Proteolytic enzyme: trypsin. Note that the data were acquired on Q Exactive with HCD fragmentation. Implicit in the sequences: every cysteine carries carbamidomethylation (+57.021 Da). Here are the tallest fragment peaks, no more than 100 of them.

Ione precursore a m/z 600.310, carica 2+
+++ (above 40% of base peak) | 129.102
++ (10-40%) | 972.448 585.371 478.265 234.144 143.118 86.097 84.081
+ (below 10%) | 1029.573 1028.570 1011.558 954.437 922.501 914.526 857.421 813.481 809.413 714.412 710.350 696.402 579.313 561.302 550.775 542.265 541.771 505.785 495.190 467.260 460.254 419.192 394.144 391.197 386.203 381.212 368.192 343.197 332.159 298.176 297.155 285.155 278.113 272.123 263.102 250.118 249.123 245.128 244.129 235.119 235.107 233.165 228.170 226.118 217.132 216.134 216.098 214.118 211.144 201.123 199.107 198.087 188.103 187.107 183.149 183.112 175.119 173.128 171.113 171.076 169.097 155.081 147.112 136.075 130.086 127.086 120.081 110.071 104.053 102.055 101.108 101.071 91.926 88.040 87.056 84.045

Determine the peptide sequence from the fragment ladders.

Neutral precursor mass: 1198.605 Da, from m/z 600.310 at charge 2+.

The y ions, taken from the C-terminus, build up from water plus a proton (19.018):
y1 147.112: +128.094 = K
y2 234.144: +87.032 = S
y3 381.212: +147.068 = F
y4 478.265: +97.053 = P
y5 579.313: +101.048 = T
y6 710.350: +131.037 = M
y7 857.421: +147.071 = F
y8 972.448: +115.027 = D
From the end of the y ladder to the whole peptide (MH+): 227.16 = a gap, perhaps K + V

With a proton (1.007) as the starting point, the b ladder from the N-terminus reads:
b2 228.170: +227.163 = a gap, perhaps K + V
b3 343.197: +115.027 = D

That gives [gap 227.163]DFMTPFSK; these steps do not settle the rest.

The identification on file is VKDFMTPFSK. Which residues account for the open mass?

VK weighs 227.163, for the gap of 227.163.
Calculated mass 1198.606 Da; observed 1198.605 Da.

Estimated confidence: 99%
Assigned peaks: y1-H2O+ at 129.102, immonium K-NH3 at 84.081, y4+ at 478.265, y8+ at 972.448, y2+ at 234.144, immonium F at 120.081, y1+ at 147.112, y9++ at 550.775, b2+ at 228.170, y7+ at 857.421, y1-NH3+ at 130.086, y5+ at 579.313, b3+ at 343.197, y6+ at 710.350, y2-H2O+ at 216.134, int. PFS at 332.159, y4-H2O+ at 460.254, y3+ at 381.212, y8-H2O+ at 954.437, int. DFMT at 495.190, int. KDF at 391.197, b2-NH3+ at 211.144, immonium K at 101.108, y5-H2O+ at 561.302, int. DFM at 394.144, y9-NH3++ at 542.265, immonium M at 104.053, immonium D at 88.040, y9-H2O++ at 541.771
Likely also present: AVNTVEPSLIR (2+), giving b2+ at 171.113, y1+ at 175.119, b3+ at 285.155, b4+ at 386.203, y5+ at 585.371, y6+ at 714.412, y7+ at 813.481, y8+ at 914.526, y9+ at 1028.570